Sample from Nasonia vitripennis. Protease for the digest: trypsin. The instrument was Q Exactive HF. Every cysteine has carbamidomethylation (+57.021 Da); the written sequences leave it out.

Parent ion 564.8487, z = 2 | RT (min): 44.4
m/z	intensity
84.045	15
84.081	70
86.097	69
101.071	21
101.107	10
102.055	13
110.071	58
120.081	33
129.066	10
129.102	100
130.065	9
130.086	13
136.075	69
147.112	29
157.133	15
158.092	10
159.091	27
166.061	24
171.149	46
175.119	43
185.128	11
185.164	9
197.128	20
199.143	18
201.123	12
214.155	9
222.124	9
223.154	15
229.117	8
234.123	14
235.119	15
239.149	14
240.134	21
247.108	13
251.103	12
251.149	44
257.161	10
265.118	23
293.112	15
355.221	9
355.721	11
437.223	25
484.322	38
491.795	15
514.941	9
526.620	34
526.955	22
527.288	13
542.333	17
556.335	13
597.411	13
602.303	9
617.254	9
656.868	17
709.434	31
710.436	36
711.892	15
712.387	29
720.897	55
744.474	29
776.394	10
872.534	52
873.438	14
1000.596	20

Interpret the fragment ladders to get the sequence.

At charge 2+, a precursor m/z of 564.8487 gives a neutral mass of 1127.683 Da.

Reading the y ions from the C-terminus, with water plus a proton (19.018) as the start:
y1 175.119: +156.101 = R
y? 484.322: +309.203 = a gap of unknown composition
y? 597.411: +113.089 = L/I
y? 744.474: +147.063 = F
y? 872.534: +128.060 = Q
y? 1000.596: +128.062 = Q
Whole peptide (MH+) minus the last y ion: 128.09 = K

From these steps alone: KQQFL<gap 309.203>R. L = Leu or Ile.

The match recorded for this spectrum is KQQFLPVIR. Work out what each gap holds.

PVI accounts for the 309.203 gap (calc. 309.205).
Peptide mass: 1127.682 Da (calculated).

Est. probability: 99%
Fragment ions: [(84.045, "imm. Q-NH3"), (84.081, "imm. K-NH3"), (86.097, "imm. L/I"), (101.071, "imm. Q"), (101.107, "a1"), (120.081, "imm. F"), (158.092, "y1-NH3"), (175.119, "y1"), (239.149, "b2-H2O"), (240.134, "b2-NH3"), (257.161, "b2"), (484.322, "y4"), (556.335, "parent-NH3++"), (597.411, "y5"), (744.474, "y6"), (872.534, "y7"), (1000.596, "y8")]